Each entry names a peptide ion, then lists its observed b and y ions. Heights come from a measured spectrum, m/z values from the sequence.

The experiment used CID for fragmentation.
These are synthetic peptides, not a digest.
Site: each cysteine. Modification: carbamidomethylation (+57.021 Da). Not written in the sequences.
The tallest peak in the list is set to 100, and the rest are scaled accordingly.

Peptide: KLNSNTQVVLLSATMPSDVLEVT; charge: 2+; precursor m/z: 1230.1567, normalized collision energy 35
557.304 1 b5
658.352 2 b6
786.410 5 b7
859.441 86 y8
885.479 22 b8
950.496 2 b18²⁺
984.547 47 b9
990.481 27 y9
1000.030 4 b19²⁺
1056.572 5 b20²⁺
1091.529 14 y10
1097.631 46 b10
1121.093 12 b21²⁺
1162.566 34 y11
1170.628 22 b22²⁺
1210.715 85 b11
1249.598 21 y12
1297.747 33 b12
1362.682 19 y13
1368.785 26 b13
1469.832 31 b14
1475.766 20 y14
1574.835 6 y15
1600.873 100 b15
1784.958 2 b17
1899.984 1 b18
1999.053 2 b19

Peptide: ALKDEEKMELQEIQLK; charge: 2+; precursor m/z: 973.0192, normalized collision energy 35
313.223 2 b3
388.255 14 y3
428.250 15 b4
500.787 3 y8²⁺
501.340 25 y4
537.760 2 b9²⁺
557.293 14 b5
594.302 2 b10²⁺
630.382 29 y5
658.332 4 b11²⁺
686.336 38 b6
694.876 4 y11²⁺
722.853 6 b12²⁺
758.441 31 y6
759.398 12 y12²⁺
779.395 17 b13²⁺
814.430 41 b7
816.911 21 y13²⁺
843.424 32 b14²⁺
871.525 56 y7
880.959 66 y14²⁺
899.966 44 b15²⁺
937.501 12 y15²⁺
945.471 30 b8
1000.567 49 y8
1074.514 41 b9
1131.608 100 y9
1187.598 47 b10
1259.703 68 y10
1315.656 37 b11
1388.745 37 y11
1444.699 38 b12
1517.788 33 y12
1557.783 50 b13
1632.815 31 y13
1685.841 16 b14
1760.910 2 y14
1798.926 2 b15

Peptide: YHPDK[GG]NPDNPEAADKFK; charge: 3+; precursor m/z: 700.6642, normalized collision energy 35
294.181 1 y2
301.130 37 b2
422.276 4 y3
453.240 8 y8²⁺
483.725 2 b7²⁺
510.261 8 y9²⁺
513.209 2 b4
537.303 1 y4
541.239 4 b8²⁺
598.260 7 b9²⁺
608.340 4 y5
616.301 9 y11²⁺
646.786 8 b10²⁺
673.323 1 y12²⁺
679.377 7 y6
711.308 2 b11²⁺
746.826 2 b12²⁺
755.347 2 b5
782.345 3 b13²⁺
794.392 11 y13²⁺
808.420 3 y7
839.858 8 b14²⁺
851.905 2 y14²⁺
869.390 5 b6
900.432 100 y15²⁺
903.906 2 b15²⁺
905.473 11 y8
968.961 5 y16²⁺
977.440 4 b16²⁺
1019.516 6 y9
1081.470 4 b8
1195.513 3 b9
1231.595 2 y11

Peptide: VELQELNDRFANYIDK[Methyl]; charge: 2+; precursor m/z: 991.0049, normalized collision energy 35
342.202 1 b3
389.239 5 y3
470.261 2 b4
520.780 2 y8²⁺
552.303 9 y4
599.304 4 b5
635.315 1 y10²⁺
658.336 1 b11²⁺
666.346 9 y5
691.857 14 y11²⁺
712.388 4 b6
715.357 3 b12²⁺
737.383 8 y6
756.378 5 y12²⁺
796.889 4 b13²⁺
820.407 5 y13²⁺
826.430 1 b7
876.949 100 y14²⁺
884.451 13 y7
941.457 20 b8
1040.552 55 y8
1097.559 9 b9
1155.579 5 y9
1244.627 5 b10
1269.622 8 y10
1315.664 15 b11
1382.706 10 y11
1429.707 14 b12
1511.749 5 y12
1592.770 17 b13
1705.854 16 b14
1752.891 1 y14
1820.881 52 b15

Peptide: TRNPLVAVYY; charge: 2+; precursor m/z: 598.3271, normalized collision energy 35
182.081 3 y1
345.145 82 y2
372.199 2 b3
376.724 4 b7²⁺
426.259 35 b8²⁺
444.213 9 y3
507.790 99 b9²⁺
515.250 22 y4
582.336 7 b5
614.318 3 y5
681.404 33 b6
752.441 19 b7
824.455 2 y7
851.510 100 b8
1014.573 9 b9

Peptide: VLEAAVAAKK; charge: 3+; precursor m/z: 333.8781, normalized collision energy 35
147.113 3 y1
209.145 3 y4²⁺
213.160 24 b2
258.679 2 y5²⁺
294.197 2 y6²⁺
346.245 3 y3
394.237 100 y8²⁺
417.282 9 y4
450.779 49 y9²⁺
484.277 4 b5
516.350 3 y5
583.345 2 b6
587.388 1 y6

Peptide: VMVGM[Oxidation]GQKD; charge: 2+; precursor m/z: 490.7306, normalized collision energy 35
231.116 32 b2
262.140 11 y2
297.631 2 y5²⁺
330.185 13 b3
375.676 32 y7²⁺
387.206 3 b4
390.198 6 y3
424.212 19 b8²⁺
441.196 14 y8²⁺
447.220 28 y4
534.241 7 b5
591.263 8 b6
594.255 5 y5
651.277 41 y6
719.321 20 b7
750.345 100 y7
847.416 2 b8
881.386 7 y8

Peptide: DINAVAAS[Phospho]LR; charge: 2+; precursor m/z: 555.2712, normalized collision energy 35
175.119 14 y1
229.118 7 b2
288.203 10 y2
343.161 12 b3
414.198 52 b4
441.216 16 y8²⁺
455.201 43 y3
497.758 19 y9²⁺
513.267 71 b5
526.238 69 y4
584.304 30 b6
597.276 100 y5
655.341 24 b7
696.344 45 y6
767.381 12 y7
822.339 2 b8
881.424 29 y8
935.423 9 b9